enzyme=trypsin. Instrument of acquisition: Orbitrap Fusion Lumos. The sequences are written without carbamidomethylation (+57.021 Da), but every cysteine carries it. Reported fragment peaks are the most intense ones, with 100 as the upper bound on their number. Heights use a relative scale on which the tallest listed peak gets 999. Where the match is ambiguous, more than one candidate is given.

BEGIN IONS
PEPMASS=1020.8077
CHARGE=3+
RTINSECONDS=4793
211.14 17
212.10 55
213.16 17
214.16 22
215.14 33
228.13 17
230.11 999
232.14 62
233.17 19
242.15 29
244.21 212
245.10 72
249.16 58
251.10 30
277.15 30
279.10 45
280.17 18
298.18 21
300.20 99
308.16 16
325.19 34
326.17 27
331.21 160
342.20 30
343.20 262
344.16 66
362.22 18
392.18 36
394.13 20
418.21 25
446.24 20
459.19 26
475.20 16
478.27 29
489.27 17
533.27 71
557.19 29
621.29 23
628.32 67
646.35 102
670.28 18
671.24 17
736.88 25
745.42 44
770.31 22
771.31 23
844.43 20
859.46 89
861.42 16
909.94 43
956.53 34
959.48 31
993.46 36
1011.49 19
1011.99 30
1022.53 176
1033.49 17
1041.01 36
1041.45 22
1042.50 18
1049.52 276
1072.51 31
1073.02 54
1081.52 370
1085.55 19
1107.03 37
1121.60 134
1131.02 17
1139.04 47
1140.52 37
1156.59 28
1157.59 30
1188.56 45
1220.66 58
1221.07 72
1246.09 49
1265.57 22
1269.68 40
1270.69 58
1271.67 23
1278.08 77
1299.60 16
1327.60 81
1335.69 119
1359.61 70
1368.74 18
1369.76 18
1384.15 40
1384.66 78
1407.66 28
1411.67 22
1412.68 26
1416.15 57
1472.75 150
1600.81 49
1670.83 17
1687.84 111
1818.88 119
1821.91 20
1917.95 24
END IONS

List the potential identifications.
{"TQLYDYDPM(ox)VMSQHDVVYNVLSDVGR": "99%"}

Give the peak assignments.
b2-H2O 212.10; VL internal 213.16; QL-CO internal 214.16; b2 230.11; y2 232.14; QL internal 242.15; PM(ox) internal 245.10; LY-CO internal 249.16; YD-CO internal 251.10; LY internal 277.15; YD internal 279.10; b3-H2O 325.19; b3-NH3 326.17; y3 331.21; b3 343.20; PM(ox)V internal 344.16; LYD internal 392.18; DYD internal 394.13; y4 446.24; DPM(ox)V internal 459.19; PM(ox)VM internal 475.20; y5 533.27; YDYD internal 557.19; b5 621.29; y6 646.35; y13++ 736.88; y7 745.42; y15++ 844.43; y8 859.46; y16++ 909.94; y17++ 959.48; y9 1022.53; y19-CH4SO++ 1049.52; y19-H2O++ 1072.51; y19-NH3++ 1073.02; y19++ 1081.52; y20-CH4SO++ 1107.03; y10 1121.60; y20++ 1139.04; y11 1220.66; y22-CH4SO++ 1246.09; y22++ 1278.08; y12 1335.69; y23++ 1359.61; y24-CH4SO++ 1384.15; y24-CH4SO++ M+1 1384.66; y24++ 1416.15; y13 1472.75; y14 1600.81; y15 1687.84; y16 1818.88; y17 1917.95